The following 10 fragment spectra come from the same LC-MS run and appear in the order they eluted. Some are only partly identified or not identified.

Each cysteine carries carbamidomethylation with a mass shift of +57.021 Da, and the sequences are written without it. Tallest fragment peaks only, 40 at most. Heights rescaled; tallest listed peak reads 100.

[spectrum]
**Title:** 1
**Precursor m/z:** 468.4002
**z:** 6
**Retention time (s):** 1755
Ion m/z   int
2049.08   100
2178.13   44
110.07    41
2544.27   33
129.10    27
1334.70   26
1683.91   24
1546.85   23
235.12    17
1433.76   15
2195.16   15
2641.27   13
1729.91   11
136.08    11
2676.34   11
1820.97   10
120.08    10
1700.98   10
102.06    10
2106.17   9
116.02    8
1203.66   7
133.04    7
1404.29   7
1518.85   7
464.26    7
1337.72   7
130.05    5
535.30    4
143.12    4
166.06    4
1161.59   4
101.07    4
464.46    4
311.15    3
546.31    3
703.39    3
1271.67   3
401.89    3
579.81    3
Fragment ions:
101.07  immonium Q
102.06  immonium E
110.07  immonium H
130.05  y1-NH3
133.04  immonium C(cam)
136.08  immonium Y
235.12  int(PH)
401.89  b10+++
535.30  b4
1203.66  b10
1334.70  b11
1433.76  b12
1518.85  a13
1546.85  b13
1683.91  b14
1820.97  b15
2049.08  b17
2178.13  b18
2641.27  b22-H2O
Best match: YRSKTSNRPLMVIHHLDECPHSQ (0.90)
Mods: only the fixed ones | Calculated monoisotopic mass: 2804.3599 Da | Precursor mass error: -0.8 ppm | Neutral mass: 2804.358 Da

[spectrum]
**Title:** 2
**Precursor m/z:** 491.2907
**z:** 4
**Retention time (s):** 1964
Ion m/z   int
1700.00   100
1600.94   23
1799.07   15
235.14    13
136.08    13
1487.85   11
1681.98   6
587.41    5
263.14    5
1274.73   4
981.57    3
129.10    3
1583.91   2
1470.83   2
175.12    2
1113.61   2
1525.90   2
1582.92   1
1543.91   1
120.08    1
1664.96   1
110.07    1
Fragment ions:
120.08  immonium F
136.08  immonium Y
175.12  y1
235.14  a2
263.14  b2
587.41  y4
981.57  p++
1274.73  y11
1470.83  y13-NH3
1487.85  y13
1582.92  y14-H2O
1583.91  y14-NH3
1600.94  y14
1681.98  y15-H2O
1700.00  y15
1799.07  y16
Best match: YVVLGRPGFSIADKKRR (0.90)
Mods: none | Calculated monoisotopic mass: 1961.1323 Da | Precursor mass error: +0.7 ppm | Neutral mass: 1961.134 Da

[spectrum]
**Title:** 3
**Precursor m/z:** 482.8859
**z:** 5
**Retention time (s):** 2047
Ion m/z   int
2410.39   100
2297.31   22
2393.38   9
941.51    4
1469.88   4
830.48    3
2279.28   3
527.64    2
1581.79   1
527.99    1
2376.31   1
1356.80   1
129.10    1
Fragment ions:
527.64  b13+++
830.48  y6
941.51  b8
1356.80  y10
1469.88  y11
2279.28  b18
2297.31  y18
2410.39  p
Best match: IRTLREGDLKRLEKRREEL (0.90)
Mods: none | Calculated monoisotopic mass: 2409.3928 Da | Precursor mass error: +0.1 ppm | Neutral mass: 2409.393 Da

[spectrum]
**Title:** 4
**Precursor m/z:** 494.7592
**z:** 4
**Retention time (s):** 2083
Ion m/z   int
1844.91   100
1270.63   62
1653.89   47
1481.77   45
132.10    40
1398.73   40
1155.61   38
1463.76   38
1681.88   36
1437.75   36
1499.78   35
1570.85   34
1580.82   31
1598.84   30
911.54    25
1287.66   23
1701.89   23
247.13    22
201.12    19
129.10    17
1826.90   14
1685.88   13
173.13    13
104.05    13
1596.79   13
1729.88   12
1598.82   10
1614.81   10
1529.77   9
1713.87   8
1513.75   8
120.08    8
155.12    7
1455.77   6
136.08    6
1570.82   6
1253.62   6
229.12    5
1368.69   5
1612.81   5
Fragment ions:
104.05  immonium M
132.10  y1
173.13  int(TV-CO)
201.12  int(TV)
229.12  y2-H2O
247.13  y2
911.54  b7
1155.61  b9
1253.62  b10-NH3
1270.63  b10
1398.73  b11
1481.77  b12-H2O
1499.78  b12
1570.85  a13
1598.84  b13
1701.89  a14
1729.88  b14
1826.90  b15-H2O
1844.91  b15
Best match: LRRIKEDEDDKTVMDL (0.99)
Mods: none | Calculated monoisotopic mass: 1975.0044 Da | Precursor mass error: +1.6 ppm | Neutral mass: 1975.008 Da

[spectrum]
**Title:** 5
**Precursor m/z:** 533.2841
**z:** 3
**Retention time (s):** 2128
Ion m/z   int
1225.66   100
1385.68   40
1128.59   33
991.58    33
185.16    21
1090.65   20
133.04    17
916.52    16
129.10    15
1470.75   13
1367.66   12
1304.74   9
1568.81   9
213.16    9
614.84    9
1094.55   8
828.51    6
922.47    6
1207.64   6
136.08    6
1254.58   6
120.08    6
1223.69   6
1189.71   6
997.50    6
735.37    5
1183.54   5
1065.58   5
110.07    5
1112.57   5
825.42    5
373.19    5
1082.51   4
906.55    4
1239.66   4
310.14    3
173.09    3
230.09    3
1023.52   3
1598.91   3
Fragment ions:
133.04  immonium C(cam)
173.09  int(TA)
185.16  a2
213.16  b2
310.14  int(PPD)
373.19  b3
916.52  y8
1128.59  y10
1207.64  y11-H2O
1225.66  y11
1367.66  y12-H2O
1385.68  y12
Best match: VLCPPDQREAKTAL (0.90)
Mods: only the fixed ones | Calculated monoisotopic mass: 1596.8294 Da | Precursor mass error: +0.7 ppm | Neutral mass: 1596.830 Da

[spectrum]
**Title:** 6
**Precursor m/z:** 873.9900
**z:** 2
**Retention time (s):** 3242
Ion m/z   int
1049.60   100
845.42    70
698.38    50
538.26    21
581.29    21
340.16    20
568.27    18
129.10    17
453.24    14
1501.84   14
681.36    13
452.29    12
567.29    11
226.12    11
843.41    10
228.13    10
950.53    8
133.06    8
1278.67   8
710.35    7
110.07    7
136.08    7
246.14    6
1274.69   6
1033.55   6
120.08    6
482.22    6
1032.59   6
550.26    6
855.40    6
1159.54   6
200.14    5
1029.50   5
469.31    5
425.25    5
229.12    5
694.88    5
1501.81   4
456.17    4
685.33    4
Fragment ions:
226.12  int(PQ)
228.13  y2-H2O
229.12  y2-NH3
246.14  y2
340.16  int(PQN)
452.29  b4-NH3
453.24  int(PQNL)
469.31  b4
482.22  int(PPSEA)
567.29  int(PQNLN)
581.29  int(PPSEAV)
681.36  y6-NH3
694.88  b13++
698.38  y6
950.53  b9
1049.60  b10
1278.67  y12
1501.84  b14
Best match: KILNPPSEAVPQNLNL (0.90)
Mods: none | Calculated monoisotopic mass: 1745.9676 Da | Precursor mass error: -1.2 ppm | Neutral mass: 1745.965 Da

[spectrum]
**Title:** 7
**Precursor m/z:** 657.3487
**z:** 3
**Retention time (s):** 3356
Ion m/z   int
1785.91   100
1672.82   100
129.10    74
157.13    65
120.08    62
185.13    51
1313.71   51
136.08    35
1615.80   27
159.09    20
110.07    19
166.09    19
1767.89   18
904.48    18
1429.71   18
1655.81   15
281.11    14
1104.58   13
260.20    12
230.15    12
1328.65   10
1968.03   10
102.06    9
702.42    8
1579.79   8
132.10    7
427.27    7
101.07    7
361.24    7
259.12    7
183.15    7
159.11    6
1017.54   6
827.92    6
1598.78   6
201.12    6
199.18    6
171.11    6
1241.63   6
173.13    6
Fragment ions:
110.07  immonium H
132.10  y1
157.13  a2
159.09  immonium W
171.11  int(LG)
173.13  int(SI-CO)
185.13  b2
201.12  int(SI)
230.15  int(TK)
260.20  y2
361.24  y3
702.42  y7
827.92  y16-H2O++
904.48  y9
1017.54  y10
1104.58  y11
1241.63  y12
1328.65  y13
1429.71  y14
1598.78  y15-NH3
1615.80  y15
1655.81  y16-NH3
1672.82  y16
1767.89  y17-H2O
1785.91  y17
Best match: ALLGWTSHSISDGNGLTKL (0.99)
Mods: none | Calculated monoisotopic mass: 1969.0269 Da | Precursor mass error: -1.3 ppm | Neutral mass: 1969.024 Da

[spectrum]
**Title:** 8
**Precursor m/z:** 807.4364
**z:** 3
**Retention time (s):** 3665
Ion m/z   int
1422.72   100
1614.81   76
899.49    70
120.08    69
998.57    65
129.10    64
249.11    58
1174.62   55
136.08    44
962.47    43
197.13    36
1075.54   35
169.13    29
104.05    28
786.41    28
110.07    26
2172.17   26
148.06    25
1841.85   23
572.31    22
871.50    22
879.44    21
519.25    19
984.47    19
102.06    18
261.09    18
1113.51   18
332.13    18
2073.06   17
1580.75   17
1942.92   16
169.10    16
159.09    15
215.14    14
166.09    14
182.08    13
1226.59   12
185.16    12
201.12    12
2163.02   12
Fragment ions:
102.06  immonium E
110.07  immonium H
120.08  immonium F
148.06  y1
169.13  int(VP-CO)
197.13  int(VP)
201.12  int(VT)
249.11  y2
519.25  b4
786.41  b7
871.50  a8
899.49  b8
984.47  y9
998.57  b9
1113.51  y10
1226.59  y11
1422.72  y13
2172.17  b20
Best match: FEKNPLGLVPVLENSQGHLVTE (0.90)
Mods: none | Calculated monoisotopic mass: 2419.2747 Da | Precursor mass error: +5.2 ppm | Neutral mass: 2419.287 Da

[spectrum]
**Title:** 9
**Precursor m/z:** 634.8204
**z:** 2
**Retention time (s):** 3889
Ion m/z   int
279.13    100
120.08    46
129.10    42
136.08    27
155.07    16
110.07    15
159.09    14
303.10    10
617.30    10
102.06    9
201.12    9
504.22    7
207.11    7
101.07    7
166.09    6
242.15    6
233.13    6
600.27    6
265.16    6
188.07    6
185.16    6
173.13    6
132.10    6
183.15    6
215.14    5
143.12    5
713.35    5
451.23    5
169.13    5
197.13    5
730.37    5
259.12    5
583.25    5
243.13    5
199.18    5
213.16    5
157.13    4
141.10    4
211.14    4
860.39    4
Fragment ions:
102.06  y1-CH4SO
120.08  immonium F
136.08  immonium Y
183.15  int(IP-CO)
211.14  int(IP)
215.14  y2-CH4SO
279.13  y2
504.22  b6
600.27  b7-NH3
617.30  b7
713.35  b8-NH3
Best match: NGGGAFLIPYLM[+15.9949] (0.55)
Neutral mass: 1267.626 Da

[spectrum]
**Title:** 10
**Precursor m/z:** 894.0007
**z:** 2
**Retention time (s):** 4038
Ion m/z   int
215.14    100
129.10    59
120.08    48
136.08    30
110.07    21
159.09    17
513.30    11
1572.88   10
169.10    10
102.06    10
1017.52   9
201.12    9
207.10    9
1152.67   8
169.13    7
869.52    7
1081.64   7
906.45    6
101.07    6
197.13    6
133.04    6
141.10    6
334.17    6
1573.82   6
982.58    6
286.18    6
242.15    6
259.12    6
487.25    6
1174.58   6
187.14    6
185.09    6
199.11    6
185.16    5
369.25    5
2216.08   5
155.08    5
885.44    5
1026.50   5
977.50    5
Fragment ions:
102.06  immonium E
120.08  immonium F
197.13  y2-H2O
215.14  y2
286.18  a3
869.52  b9
982.58  b10
1081.64  b11
1572.88  b16
Best match: IAEKLGGSLIVAFEGSPV (0.60)
Neutral mass: 1785.987 Da

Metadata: The analysed material came from Mus musculus. The study asks whether raised plasma GLP-1 and PYY after bariatric surgery come from changes in gut hormone production. Peptides were profiled in stomach, intestinal regions and pancreas of mice after vertical sleeve gastrectomy or sham surgery. Tissue homogenised in 6M guanidine HCl, proteins precipitated with 80% acetonitrile, HLB micro-elution SPE, reduction and alkylation; nano and normal flow LC-MS/MS on Ultimate 3000 with Q Exactive Plus, data-dependent acquisition, intact peptide search. Recorded for this sample: extract: 80% acetonitrile supernatant, HLB solid phase extraction, reduced and alkylated peptides. No digest: the peptides were measured without adding a protease.